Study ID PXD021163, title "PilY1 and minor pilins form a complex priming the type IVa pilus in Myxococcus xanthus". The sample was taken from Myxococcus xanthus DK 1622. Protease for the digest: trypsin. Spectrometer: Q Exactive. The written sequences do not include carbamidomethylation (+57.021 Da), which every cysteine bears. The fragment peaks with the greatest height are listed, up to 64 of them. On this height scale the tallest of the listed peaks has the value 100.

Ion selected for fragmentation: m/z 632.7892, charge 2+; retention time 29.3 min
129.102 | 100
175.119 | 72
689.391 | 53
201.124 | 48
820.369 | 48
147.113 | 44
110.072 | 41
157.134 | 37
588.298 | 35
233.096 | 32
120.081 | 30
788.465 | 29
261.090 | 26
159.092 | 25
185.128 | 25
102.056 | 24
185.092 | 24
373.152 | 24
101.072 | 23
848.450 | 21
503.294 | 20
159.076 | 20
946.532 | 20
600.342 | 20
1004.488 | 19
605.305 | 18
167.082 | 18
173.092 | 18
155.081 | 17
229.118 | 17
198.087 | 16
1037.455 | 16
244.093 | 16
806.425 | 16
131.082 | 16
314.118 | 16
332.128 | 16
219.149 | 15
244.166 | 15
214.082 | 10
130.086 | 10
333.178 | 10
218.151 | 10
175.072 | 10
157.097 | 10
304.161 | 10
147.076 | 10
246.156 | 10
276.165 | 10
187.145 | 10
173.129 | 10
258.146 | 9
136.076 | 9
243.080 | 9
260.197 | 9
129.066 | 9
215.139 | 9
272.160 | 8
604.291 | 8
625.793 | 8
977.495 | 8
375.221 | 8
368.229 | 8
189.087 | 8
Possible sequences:
1. EMALSEAAEN[Deamidated]AK	98%
Modified residues: deamidation on N10
Theoretical neutral mass: 1263.5653 Da
Precursor mass error: -1.1 ppm
Intensity explained: 33%
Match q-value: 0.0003
From protein: Tetratricopeptide repeat protein (MXAN_4208, Q1D4P0)
Position in protein: 203-214
Taxon: Myxococcus xanthus
Neutral mass: 1263.564 Da
Stretches of unproven order: E1-M2, S5-E6, A7-E9
Fragment ions:
129.102 | 100 (y1-H2O)
175.119 | 72 (?)
689.391 | 53 (?)
201.124 | 48 (y2-NH3)
820.369 | 48 (y8)
147.113 | 44 (y1)
110.072 | 41 (?)
157.134 | 37 (?)
588.298 | 35 (?)
233.096 | 32 (a2)
120.081 | 30 (?)
788.465 | 29 (?)
261.090 | 26 (b2)
159.092 | 25 (?)
185.128 | 25 (?)
102.056 | 24 (a1)
185.092 | 24 (?)
373.152 | 24 (?)
101.072 | 23 (?)
848.450 | 21 (?)
503.294 | 20 (?)
159.076 | 20 (?)
946.532 | 20 (?)
600.342 | 20 (?)
1004.488 | 19 (y10)
605.305 | 18 (?)
167.082 | 18 (?)
173.092 | 18 (?)
155.081 | 17 (?)
229.118 | 17 (?)
198.087 | 16 (?)
1037.455 | 16 (?)
244.093 | 16 (?)
806.425 | 16 (?)
131.082 | 16 (?)
314.118 | 16 (b3-H2O)
332.128 | 16 (b3)
219.149 | 15 (?)
244.166 | 15 (?)
214.082 | 10 (?)
130.086 | 10 (y1-NH3)
333.178 | 10 (y3)
218.151 | 10 (y2)
175.072 | 10 (?)
157.097 | 10 (?)
304.161 | 10 (?)
147.076 | 10 (?)
246.156 | 10 (?)
276.165 | 10 (?)
187.145 | 10 (?)
173.129 | 10 (?)
258.146 | 9 (?)
136.076 | 9 (?)
243.080 | 9 (b2-H2O)
260.197 | 9 (?)
129.066 | 9 (?)
215.139 | 9 (?)
272.160 | 8 (internal-ALS)
604.291 | 8 (y6)
625.793 | 8 (?)
977.495 | 8 (?)
375.221 | 8 (?)
368.229 | 8 (?)
189.087 | 8 (?)